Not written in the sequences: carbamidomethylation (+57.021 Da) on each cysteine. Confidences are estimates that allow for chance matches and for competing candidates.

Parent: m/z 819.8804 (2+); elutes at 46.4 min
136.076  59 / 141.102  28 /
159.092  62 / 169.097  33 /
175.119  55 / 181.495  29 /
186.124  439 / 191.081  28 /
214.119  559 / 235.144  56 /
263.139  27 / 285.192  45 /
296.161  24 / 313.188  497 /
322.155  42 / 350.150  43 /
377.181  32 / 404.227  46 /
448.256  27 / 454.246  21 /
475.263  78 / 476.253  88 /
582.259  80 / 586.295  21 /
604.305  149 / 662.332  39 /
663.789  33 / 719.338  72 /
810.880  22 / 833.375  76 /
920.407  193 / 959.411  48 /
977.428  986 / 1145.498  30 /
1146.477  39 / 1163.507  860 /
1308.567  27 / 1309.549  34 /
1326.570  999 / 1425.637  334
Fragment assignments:
175.119  y1
404.227  y3
475.263  y4
604.305  y5
833.375  y7
920.407  y8
977.428  y9
1163.507  y10
582.259  y10^2
1326.570  y11
663.789  y11^2
1425.637  y12
214.119  b2
313.188  b3
476.253  b4
662.332  b5
586.295  y5-18
959.411  y9-18
1145.498  y10-18
1308.567  y11-18
1309.549  y11-17
296.161  b3-17
1146.477  b10-18
186.124  a2
285.192  a3
448.256  a4
810.880  prec-18^2
235.144  internal VY-28
263.139  internal VY
322.155  internal YW-28
350.150  internal YW
136.076  immonium Y
159.092  immonium W
Sequence: NVVYWGSNDEATQR
Chance of being right: 0.99
Formula: C70H103N21O25; Calculated mass: 1637.7434 Da; Mass error: +1.7 ppm; Explained intensity: 96%; Bonds covered: 10 of 13; Source protein: Cytochrome p450 superfamily protein (TGME49_315770, S8EQL7); Order not fixed by the main ion series: N1-V2, N8-D9, T12-Q13

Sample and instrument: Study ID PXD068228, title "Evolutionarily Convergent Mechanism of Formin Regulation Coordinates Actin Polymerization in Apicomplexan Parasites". The sample is from Toxoplasma gondii ME49. Conditions of this sample: strain: ME49; extract: in-gel tryptic digest. For digestion, trypsin was used. The mass spectrometer was Orbitrap Eclipse.